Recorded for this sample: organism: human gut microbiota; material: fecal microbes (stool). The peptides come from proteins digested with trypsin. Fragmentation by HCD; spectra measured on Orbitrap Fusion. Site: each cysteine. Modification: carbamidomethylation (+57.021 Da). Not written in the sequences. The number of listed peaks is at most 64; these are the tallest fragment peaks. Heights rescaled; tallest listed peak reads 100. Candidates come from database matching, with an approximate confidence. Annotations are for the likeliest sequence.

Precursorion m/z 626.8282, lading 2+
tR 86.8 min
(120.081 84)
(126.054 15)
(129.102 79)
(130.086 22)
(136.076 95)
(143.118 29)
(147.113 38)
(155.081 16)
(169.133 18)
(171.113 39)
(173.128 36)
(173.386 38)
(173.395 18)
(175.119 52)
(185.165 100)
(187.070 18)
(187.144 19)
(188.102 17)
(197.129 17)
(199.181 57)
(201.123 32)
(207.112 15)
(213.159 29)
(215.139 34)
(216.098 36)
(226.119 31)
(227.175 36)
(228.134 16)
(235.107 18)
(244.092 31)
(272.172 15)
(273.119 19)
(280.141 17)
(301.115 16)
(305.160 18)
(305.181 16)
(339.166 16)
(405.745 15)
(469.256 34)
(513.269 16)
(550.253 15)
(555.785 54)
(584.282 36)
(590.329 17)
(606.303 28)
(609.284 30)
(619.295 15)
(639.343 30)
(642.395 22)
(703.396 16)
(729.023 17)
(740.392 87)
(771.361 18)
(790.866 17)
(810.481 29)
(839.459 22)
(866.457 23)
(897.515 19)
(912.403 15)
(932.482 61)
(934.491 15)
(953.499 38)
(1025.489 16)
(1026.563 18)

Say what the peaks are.
imm. Y at 136.076 | y6 at 740.392 | y1 at 175.119 | b2 at 171.113 | y8 at 953.499 | y5 at 639.343 | a2 at 143.118 | y7 at 839.459 | int. GEN at 301.115 | b5 at 513.269

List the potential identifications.
LGENVTTYISR, 99%

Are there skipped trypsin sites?
No, none.

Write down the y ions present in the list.
y1, y5, y6, y7 and y8.